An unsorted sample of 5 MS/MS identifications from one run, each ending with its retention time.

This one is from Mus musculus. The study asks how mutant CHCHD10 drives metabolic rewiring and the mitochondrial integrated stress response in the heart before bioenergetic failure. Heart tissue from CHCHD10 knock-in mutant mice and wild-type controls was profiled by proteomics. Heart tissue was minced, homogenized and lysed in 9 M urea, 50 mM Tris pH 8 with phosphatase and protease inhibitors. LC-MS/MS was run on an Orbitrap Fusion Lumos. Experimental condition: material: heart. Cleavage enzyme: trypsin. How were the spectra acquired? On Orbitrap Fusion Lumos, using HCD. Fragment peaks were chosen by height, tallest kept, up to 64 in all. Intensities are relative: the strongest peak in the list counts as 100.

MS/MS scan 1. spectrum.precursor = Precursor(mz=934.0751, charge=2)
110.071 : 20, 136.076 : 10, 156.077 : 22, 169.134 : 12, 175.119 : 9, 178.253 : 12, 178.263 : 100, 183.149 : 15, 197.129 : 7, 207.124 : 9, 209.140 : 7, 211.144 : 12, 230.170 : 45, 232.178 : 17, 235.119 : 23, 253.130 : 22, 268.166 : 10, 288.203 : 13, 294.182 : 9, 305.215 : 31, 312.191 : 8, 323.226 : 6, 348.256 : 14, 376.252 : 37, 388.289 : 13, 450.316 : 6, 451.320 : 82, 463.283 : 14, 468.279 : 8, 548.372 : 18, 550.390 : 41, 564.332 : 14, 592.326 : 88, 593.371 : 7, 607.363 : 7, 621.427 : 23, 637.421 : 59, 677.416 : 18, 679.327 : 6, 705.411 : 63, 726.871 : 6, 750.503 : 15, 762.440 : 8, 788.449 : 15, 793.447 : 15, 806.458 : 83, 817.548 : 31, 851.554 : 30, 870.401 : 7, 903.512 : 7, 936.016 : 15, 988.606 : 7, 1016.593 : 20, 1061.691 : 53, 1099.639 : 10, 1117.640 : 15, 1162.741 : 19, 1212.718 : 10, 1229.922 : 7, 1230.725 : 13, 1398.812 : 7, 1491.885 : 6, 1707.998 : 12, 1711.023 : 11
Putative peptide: [+304.2071]-ASEITPITISVK[+304.2071], 99%
Matched peaks:
110.071 : 20 ?, 136.076 : 10 ?, 156.077 : 22 ?, 169.134 : 12 ?, 175.119 : 9 ?, 178.253 : 12 ?, 178.263 : 100 ?, 183.149 : 15 PI-CO internal, 197.129 : 7 ?, 207.124 : 9 ?, 209.140 : 7 ?, 211.144 : 12 PI internal, 230.170 : 45 ?, 232.178 : 17 ?, 235.119 : 23 ?, 253.130 : 22 ?, 268.166 : 10 ?, 288.203 : 13 ?, 294.182 : 9 ITP-H2O internal, 305.215 : 31 intact tag, 312.191 : 8 ITP internal, 323.226 : 6 ?, 348.256 : 14 a1, 376.252 : 37 b1, 388.289 : 13 ?, 450.316 : 6 ?, 451.320 : 82 y1, 463.283 : 14 b2, 468.279 : 8 ?, 548.372 : 18 ?, 550.390 : 41 y2, 564.332 : 14 a3, 592.326 : 88 b3, 593.371 : 7 ?, 607.363 : 7 ?, 621.427 : 23 ?, 637.421 : 59 y3, 677.416 : 18 a4, 679.327 : 6 ?, 705.411 : 63 b4, 726.871 : 6 ?, 750.503 : 15 y4, 762.440 : 8 ?, 788.449 : 15 b5-H2O, 793.447 : 15 ?, 806.458 : 83 b5, 817.548 : 31 ?, 851.554 : 30 y5, 870.401 : 7 ?, 903.512 : 7 b6, 936.016 : 15 ?, 988.606 : 7 a7, 1016.593 : 20 b7, 1061.691 : 53 y7, 1099.639 : 10 b8-H2O, 1117.640 : 15 b8, 1162.741 : 19 y8, 1212.718 : 10 b9-H2O, 1229.922 : 7 ?, 1230.725 : 13 b9, 1398.812 : 7 b11-H2O, 1491.885 : 6 y11, 1707.998 : 12 ?, 1711.023 : 11 ?
RT (min): 71.5

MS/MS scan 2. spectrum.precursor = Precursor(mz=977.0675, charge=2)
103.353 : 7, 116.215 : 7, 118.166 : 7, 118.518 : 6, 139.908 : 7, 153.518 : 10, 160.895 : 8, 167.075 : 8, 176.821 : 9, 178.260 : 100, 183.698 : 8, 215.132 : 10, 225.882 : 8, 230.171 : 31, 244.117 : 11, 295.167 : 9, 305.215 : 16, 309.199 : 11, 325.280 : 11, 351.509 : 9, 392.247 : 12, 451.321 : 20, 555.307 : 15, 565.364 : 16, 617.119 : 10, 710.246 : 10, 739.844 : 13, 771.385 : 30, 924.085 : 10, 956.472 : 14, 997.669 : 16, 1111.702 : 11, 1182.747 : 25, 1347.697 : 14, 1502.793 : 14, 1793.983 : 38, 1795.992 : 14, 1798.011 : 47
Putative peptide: [+304.2071]-SYTDANK[+304.2071]NK[+304.2071], 99%
Matched peaks:
103.353 : 7 ?, 116.215 : 7 ?, 118.166 : 7 ?, 118.518 : 6 ?, 139.908 : 7 ?, 153.518 : 10 ?, 160.895 : 8 ?, 167.075 : 8 ?, 176.821 : 9 ?, 178.260 : 100 ?, 183.698 : 8 ?, 215.132 : 10 ?, 225.882 : 8 ?, 230.171 : 31 ?, 244.117 : 11 ?, 295.167 : 9 ?, 305.215 : 16 intact tag, 309.199 : 11 ?, 325.280 : 11 ?, 351.509 : 9 ?, 392.247 : 12 b1, 451.321 : 20 y1, 555.307 : 15 b2, 565.364 : 16 y2, 617.119 : 10 ?, 710.246 : 10 ?, 739.844 : 13 ?, 771.385 : 30 b4, 924.085 : 10 ?, 956.472 : 14 b6, 997.669 : 16 y3, 1111.702 : 11 y4, 1182.747 : 25 y5, 1347.697 : 14 ?, 1502.793 : 14 ?, 1793.983 : 38 ?, 1795.992 : 14 ?, 1798.011 : 47 ?
RT (min): 22.9

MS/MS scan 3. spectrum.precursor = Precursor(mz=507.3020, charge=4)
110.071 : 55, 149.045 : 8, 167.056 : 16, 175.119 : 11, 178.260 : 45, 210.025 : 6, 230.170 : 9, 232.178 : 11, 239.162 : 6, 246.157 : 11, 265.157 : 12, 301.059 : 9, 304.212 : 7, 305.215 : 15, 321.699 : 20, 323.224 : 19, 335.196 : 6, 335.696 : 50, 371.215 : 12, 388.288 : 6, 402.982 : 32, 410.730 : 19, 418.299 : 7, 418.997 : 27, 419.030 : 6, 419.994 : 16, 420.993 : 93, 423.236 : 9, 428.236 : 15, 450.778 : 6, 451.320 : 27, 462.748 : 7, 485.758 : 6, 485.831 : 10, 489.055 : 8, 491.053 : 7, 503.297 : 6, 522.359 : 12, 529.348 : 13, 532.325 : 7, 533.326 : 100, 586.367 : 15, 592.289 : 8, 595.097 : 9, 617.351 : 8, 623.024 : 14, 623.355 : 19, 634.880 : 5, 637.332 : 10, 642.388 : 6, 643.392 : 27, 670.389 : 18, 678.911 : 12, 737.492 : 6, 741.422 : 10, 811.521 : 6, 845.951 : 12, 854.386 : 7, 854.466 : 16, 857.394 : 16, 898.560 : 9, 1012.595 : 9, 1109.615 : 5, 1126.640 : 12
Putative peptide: [+304.2071]-LDHANNSSK[+304.2071]K[+304.2071], 99%
Matched peaks:
110.071 : 55 immonium H, 149.045 : 8 ?, 167.056 : 16 ?, 175.119 : 11 ?, 178.260 : 45 ?, 210.025 : 6 ?, 230.170 : 9 ?, 232.178 : 11 ?, 239.162 : 6 ?, 246.157 : 11 ?, 265.157 : 12 ?, 301.059 : 9 ?, 304.212 : 7 ?, 305.215 : 15 intact tag, 321.699 : 20 ?, 323.224 : 19 ?, 335.196 : 6 ?, 335.696 : 50 b3(2+), 371.215 : 12 b4(2+), 388.288 : 6 ?, 402.982 : 32 y9(4+), 410.730 : 19 ?, 418.299 : 7 b1, 418.997 : 27 ?, 419.030 : 6 ?, 419.994 : 16 ?, 420.993 : 93 ?, 423.236 : 9 ?, 428.236 : 15 b5(2+), 450.778 : 6 ?, 451.320 : 27 y1, 462.748 : 7 ?, 485.758 : 6 ?, 485.831 : 10 y3(2+), 489.055 : 8 ?, 491.053 : 7 ?, 503.297 : 6 ?, 522.359 : 12 ?, 529.348 : 13 y4(2+), 532.325 : 7 ?, 533.326 : 100 b2, 586.367 : 15 y5(2+), 592.289 : 8 ?, 595.097 : 9 ?, 617.351 : 8 ?, 623.024 : 14 ?, 623.355 : 19 ?, 634.880 : 5 y6-NH3(2+), 637.332 : 10 ?, 642.388 : 6 a3, 643.392 : 27 y6(2+), 670.389 : 18 b3, 678.911 : 12 y7(2+), 737.492 : 6 ?, 741.422 : 10 b4, 811.521 : 6 ?, 845.951 : 12 ?, 854.386 : 7 ?, 854.466 : 16 ?, 857.394 : 16 ?, 898.560 : 9 ?, 1012.595 : 9 ?, 1109.615 : 5 ?, 1126.640 : 12 ?
RT (min): 18.3

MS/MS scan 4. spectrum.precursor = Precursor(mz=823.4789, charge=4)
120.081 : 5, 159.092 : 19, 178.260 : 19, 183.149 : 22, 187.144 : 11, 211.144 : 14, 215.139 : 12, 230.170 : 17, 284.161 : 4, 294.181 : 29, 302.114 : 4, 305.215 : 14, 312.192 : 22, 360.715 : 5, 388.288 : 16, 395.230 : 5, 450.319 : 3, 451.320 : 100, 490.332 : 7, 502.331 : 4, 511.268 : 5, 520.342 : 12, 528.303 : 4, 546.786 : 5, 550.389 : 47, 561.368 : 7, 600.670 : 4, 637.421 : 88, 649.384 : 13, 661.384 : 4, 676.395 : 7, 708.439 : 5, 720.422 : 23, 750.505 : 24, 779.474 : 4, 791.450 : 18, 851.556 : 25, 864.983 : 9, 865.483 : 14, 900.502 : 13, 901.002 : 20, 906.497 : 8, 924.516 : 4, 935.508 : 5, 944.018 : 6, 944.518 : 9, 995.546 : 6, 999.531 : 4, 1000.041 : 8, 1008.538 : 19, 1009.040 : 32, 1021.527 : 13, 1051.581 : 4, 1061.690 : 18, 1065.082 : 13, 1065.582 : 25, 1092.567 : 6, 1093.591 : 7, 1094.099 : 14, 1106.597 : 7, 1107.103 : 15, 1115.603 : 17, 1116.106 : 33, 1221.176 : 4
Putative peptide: SK[+304.2071]EAWDAGK[+304.2071]FASEITPITISVK[+304.2071], 99%
Matched peaks:
120.081 : 5 immonium F, 159.092 : 19 immonium W, 178.260 : 19 ?, 183.149 : 22 PI-CO internal, 187.144 : 11 IT-CO internal, 211.144 : 14 PI internal, 215.139 : 12 IT internal, 230.170 : 17 ?, 284.161 : 4 ?, 294.181 : 29 ITP-H2O internal, 302.114 : 4 WD internal, 305.215 : 14 intact tag, 312.192 : 22 ITP internal, 360.715 : 5 b4(2+), 388.288 : 16 ?, 395.230 : 5 ?, 450.319 : 3 ?, 451.320 : 100 y1, 490.332 : 7 GK[+304.2071] internal, 502.331 : 4 b2-H2O, 511.268 : 5 b6(2+), 520.342 : 12 b2, 528.303 : 4 ?, 546.786 : 5 b7(2+), 550.389 : 47 y2, 561.368 : 7 AGK[+304.2071] internal, 600.670 : 4 b11(3+), 637.421 : 88 y3, 649.384 : 13 b3, 661.384 : 4 y19(4+), 676.395 : 7 DAGK[+304.2071] internal, 708.439 : 5 AGK[+304.2071]F internal, 720.422 : 23 b4, 750.505 : 24 y4, 779.474 : 4 ?, 791.450 : 18 b9(2+), 851.556 : 25 y5, 864.983 : 9 b10(2+), 865.483 : 14 b10(2+) isotope, 900.502 : 13 b11(2+), 901.002 : 20 b11(2+) isotope, 906.497 : 8 b5, 924.516 : 4 y20(3+), 935.508 : 5 b12-NH3(2+), 944.018 : 6 b12(2+), 944.518 : 9 b12(2+) isotope, 995.546 : 6 ?, 999.531 : 4 b13-H2O(2+), 1000.041 : 8 b13-H2O(2+) isotope, 1008.538 : 19 b13(2+), 1009.040 : 32 b13(2+) isotope, 1021.527 : 13 b6, 1051.581 : 4 ?, 1061.690 : 18 y7, 1065.082 : 13 b14(2+), 1065.582 : 25 b14(2+) isotope, 1092.567 : 6 b7, 1093.591 : 7 ?, 1094.099 : 14 ?, 1106.597 : 7 b15-H2O(2+), 1107.103 : 15 b15-H2O(2+) isotope, 1115.603 : 17 b15(2+), 1116.106 : 33 b15(2+) isotope, 1221.176 : 4 ?
RT (min): 83.6

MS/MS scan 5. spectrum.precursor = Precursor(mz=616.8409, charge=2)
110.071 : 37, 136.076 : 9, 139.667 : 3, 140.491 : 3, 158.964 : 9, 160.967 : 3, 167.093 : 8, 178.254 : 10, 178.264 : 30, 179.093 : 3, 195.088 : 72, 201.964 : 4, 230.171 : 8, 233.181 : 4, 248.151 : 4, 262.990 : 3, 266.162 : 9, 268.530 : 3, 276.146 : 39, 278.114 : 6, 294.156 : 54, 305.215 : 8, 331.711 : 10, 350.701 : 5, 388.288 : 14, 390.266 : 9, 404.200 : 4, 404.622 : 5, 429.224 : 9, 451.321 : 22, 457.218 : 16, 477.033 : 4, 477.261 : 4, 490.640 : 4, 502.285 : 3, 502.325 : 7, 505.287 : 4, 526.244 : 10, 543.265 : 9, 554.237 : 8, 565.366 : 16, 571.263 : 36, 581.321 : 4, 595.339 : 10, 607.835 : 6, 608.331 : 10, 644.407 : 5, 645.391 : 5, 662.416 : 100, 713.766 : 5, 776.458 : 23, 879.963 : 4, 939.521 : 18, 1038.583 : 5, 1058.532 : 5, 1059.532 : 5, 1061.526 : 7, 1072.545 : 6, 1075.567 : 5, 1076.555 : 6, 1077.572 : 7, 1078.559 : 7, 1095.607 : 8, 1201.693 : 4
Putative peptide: HGVYNPNK[+304.2071], 99%
Matched peaks:
110.071 : 37 immonium H, 136.076 : 9 immonium Y, 139.667 : 3 ?, 140.491 : 3 ?, 158.964 : 9 ?, 160.967 : 3 ?, 167.093 : 8 a2, 178.254 : 10 ?, 178.264 : 30 ?, 179.093 : 3 ?, 195.088 : 72 b2, 201.964 : 4 ?, 230.171 : 8 ?, 233.181 : 4 ?, 248.151 : 4 ?, 262.990 : 3 ?, 266.162 : 9 a3, 268.530 : 3 ?, 276.146 : 39 b3-H2O, 278.114 : 6 YN internal, 294.156 : 54 b3, 305.215 : 8 intact tag, 331.711 : 10 ?, 350.701 : 5 ?, 388.288 : 14 ?, 390.266 : 9 ?, 404.200 : 4 ?, 404.622 : 5 ?, 429.224 : 9 a4, 451.321 : 22 y1, 457.218 : 16 b4, 477.033 : 4 ?, 477.261 : 4 ?, 490.640 : 4 ?, 502.285 : 3 ?, 502.325 : 7 ?, 505.287 : 4 ?, 526.244 : 10 ?, 543.265 : 9 a5, 554.237 : 8 b5-NH3, 565.366 : 16 y2, 571.263 : 36 b5, 581.321 : 4 ?, 595.339 : 10 ?, 607.835 : 6 p-H2O(2+), 608.331 : 10 p-NH3(2+), 644.407 : 5 y3-H2O, 645.391 : 5 y3-NH3, 662.416 : 100 y3, 713.766 : 5 ?, 776.458 : 23 y4, 879.963 : 4 ?, 939.521 : 18 y5, 1038.583 : 5 y6, 1058.532 : 5 ?, 1059.532 : 5 ?, 1061.526 : 7 ?, 1072.545 : 6 ?, 1075.567 : 5 ?, 1076.555 : 6 ?, 1077.572 : 7 ?, 1078.559 : 7 ?, 1095.607 : 8 y7, 1201.693 : 4 ?
RT (min): 12.0